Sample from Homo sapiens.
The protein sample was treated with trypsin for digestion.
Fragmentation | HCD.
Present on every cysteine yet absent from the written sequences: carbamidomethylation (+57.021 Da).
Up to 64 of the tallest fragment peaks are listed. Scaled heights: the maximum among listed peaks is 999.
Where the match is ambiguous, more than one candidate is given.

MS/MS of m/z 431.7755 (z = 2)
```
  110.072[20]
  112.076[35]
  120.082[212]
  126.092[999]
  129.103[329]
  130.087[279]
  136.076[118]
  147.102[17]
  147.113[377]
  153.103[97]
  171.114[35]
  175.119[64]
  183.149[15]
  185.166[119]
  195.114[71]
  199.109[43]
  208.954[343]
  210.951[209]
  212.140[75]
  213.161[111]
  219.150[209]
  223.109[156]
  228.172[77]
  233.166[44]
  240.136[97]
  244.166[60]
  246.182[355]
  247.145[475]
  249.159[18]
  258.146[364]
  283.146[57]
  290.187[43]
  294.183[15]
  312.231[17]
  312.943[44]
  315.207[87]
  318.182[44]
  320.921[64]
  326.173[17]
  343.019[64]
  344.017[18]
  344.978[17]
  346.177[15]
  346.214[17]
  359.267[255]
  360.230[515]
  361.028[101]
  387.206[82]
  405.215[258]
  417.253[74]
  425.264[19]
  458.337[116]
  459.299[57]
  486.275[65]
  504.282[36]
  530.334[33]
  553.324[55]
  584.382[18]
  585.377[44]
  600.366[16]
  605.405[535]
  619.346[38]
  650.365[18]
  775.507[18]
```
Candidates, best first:
* [+42.0106]-SKFVLVK 98%
Chemical formula: C42H71N9O10
Theoretical neutral mass: 861.5324 Da
Protein match: Endoplasmic reticulum resident protein 29 (ERP29, P30040)
Protein's organism: Homo sapiens
What each peak is: 120.082 (imm(F)) | 129.103 (y1-H2O+) | 130.087 (y1-NH3+) | 147.113 (y1+) | 228.172 (y2-H2O+) | 240.136 (b2-H2O+) | 246.182 (y2+) | 258.146 (b2+) | 312.231 (int VLV) | 359.267 (y3+) | 360.230 (int FVL) | 387.206 (b3-H2O+) | 405.215 (b3+) | 458.337 (y4+) | 459.299 (int FVLV) | 486.275 (b4-H2O+) | 504.282 (b4+) | 605.405 (y5+)